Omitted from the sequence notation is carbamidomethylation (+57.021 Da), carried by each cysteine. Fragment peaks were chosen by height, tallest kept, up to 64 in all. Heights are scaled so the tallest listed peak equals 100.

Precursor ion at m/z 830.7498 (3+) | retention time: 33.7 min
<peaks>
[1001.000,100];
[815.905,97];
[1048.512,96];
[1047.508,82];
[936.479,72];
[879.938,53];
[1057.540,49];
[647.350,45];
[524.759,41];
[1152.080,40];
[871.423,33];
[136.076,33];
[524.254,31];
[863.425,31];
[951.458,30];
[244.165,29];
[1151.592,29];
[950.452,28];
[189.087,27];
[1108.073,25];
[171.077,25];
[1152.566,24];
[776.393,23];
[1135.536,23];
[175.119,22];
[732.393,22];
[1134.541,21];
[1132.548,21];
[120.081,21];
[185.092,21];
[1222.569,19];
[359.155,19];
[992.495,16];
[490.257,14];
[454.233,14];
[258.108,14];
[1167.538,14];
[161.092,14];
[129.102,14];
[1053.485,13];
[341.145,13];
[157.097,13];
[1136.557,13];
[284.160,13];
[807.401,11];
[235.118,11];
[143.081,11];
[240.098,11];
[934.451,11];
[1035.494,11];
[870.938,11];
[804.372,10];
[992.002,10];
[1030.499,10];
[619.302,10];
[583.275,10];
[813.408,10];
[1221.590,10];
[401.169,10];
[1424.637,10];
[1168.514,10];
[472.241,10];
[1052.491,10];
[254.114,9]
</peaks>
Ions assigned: 175.119: y1+ +R, 732.393: y6+, 934.451: y8+ +SD, 1035.494: y9+ +T, 1132.548: y10+ +P, 815.905: y15++, 1057.540: y19++, 1108.073: y20++ +T, 1151.592: y21++ +S, 189.087: b2+ +ST, 490.257: b5+ +STL, 619.302: b6+ +E, 879.938: b17++, 936.479: b18++ +I, 1001.000: b19++ +E, 807.401: y15-NH3++, 171.077: b2-H2O+, 258.108: b3-H2O+, 359.155: b4-H2O+, 472.241: b5-H2O+, 813.408: b16-H2O++, 870.938: b17-H2O++, 871.423: b17-NH3++, 992.002: b19-H2O++, 992.495: b19-NH3++, 161.092: a2+, 157.097: int PS-CO, 185.092: int PS, 401.169: int PTSD
Plausible peptides:
1. STSTLEIQPSRASPTSDIESVER - 0.99
Chemical formula: C102H172N30O42 | Calculated monoisotopic mass: 2489.2245 Da | Error: +1.2 ppm | Matched intensity: 49% | Residues whose order the peaks leave open: S1-T2, I7-Q8, P9-S13, S16-D17, S20-E22

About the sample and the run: Precursors were fragmented using HCD. Sample: chemically synthesised peptides.